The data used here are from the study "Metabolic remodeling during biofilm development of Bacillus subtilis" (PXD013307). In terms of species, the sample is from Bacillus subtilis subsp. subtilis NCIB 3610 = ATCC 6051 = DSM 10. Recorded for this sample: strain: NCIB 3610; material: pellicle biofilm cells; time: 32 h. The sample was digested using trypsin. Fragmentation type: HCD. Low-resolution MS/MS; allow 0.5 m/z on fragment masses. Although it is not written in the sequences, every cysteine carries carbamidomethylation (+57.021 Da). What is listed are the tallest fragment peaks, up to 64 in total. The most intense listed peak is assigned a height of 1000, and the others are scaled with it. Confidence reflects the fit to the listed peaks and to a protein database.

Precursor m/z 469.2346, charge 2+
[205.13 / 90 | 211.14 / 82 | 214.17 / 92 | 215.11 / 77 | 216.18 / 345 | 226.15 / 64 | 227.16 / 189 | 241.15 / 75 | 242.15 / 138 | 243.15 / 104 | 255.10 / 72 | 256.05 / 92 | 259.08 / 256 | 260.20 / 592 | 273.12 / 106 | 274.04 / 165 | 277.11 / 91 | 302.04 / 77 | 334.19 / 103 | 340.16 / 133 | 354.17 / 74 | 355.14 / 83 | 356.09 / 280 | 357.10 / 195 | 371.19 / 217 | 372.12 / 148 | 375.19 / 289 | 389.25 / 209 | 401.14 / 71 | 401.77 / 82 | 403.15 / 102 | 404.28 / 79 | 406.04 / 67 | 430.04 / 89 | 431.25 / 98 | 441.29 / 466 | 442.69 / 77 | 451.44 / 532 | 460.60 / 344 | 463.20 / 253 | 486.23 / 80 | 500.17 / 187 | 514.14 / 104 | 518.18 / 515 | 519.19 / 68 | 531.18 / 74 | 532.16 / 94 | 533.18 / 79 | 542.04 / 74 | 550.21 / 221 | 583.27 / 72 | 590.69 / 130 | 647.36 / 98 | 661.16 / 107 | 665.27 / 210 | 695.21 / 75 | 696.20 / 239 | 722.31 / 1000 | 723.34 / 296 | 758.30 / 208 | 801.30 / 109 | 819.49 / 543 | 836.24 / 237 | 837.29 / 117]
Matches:
* TNGFEELK (very high, 99%)
Formula: C41H64N10O15 | Theoretical neutral mass: 936.4553 Da | Precursor error: -0.7 ppm | Cleavages seen: 6 of 7 | Species: Bacillus subtilis | Observed mass: 936.455 Da | Order taken from the database: L7-K8
Identified fragments: y(2) 260.20, y(3) 389.25, y(4) 518.18, y(5) 665.27, y(6) 722.31, y(7) 836.24, b(2) 216.18, b(3) 273.12, y(2)-18 242.15, y(3)-18 371.19, y(4)-18 500.17, b(3)-18 255.10, b(3)-17 256.05, b(4)-17 403.15, b(5)-18 531.18, b(5)-17 532.16, b(6)-17 661.16, precursor-18^2 460.60, y(4) 13C 519.19, y(6) 13C 723.34, y(7) 13C 837.29